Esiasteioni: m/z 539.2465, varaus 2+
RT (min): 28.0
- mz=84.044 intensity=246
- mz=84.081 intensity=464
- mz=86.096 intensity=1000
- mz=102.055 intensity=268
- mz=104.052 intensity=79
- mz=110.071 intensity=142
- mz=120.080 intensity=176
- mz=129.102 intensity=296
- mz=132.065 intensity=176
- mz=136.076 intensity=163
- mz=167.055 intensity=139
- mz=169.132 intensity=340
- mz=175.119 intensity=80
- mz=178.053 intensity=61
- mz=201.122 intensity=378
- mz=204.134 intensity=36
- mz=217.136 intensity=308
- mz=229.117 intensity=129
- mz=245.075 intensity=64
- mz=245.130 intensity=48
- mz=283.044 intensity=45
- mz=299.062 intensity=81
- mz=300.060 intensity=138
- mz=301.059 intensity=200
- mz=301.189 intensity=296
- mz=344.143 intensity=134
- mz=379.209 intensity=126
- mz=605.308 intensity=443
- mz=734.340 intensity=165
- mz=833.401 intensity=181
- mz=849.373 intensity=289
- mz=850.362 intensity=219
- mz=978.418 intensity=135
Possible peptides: {"VEDEPEFGR": 0.99}
PTMs: none
Elemental formula: C46H68N12O18
Theoretical neutral mass: 1076.4775 Da
Error: +0.9 ppm
Matched intensity: 36%
Cleavages seen: 6 of 8
Ions assigned: {"84.044": "E-H2O immonium", "102.055": "E immonium", "120.080": "F immonium", "175.119": "y1", "201.122": "a2", "229.117": "b2", "344.143": "b3", "379.209": "y3", "605.308": "y5", "734.340": "y6", "849.373": "y7", "978.418": "y8"}

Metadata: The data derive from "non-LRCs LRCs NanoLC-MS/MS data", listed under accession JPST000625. The specimen is from Mus musculus. Experimental condition: material: neural progenitor cells (CD133+CD24–), lateral ganglionic eminence; genotype: Tet-on H2B-GFP transgenic; treatment: doxycycline pulse at E9.5; time: embryonic day 17.5. The digesting enzyme was trypsin. Instrument for these spectra: Q Exactive.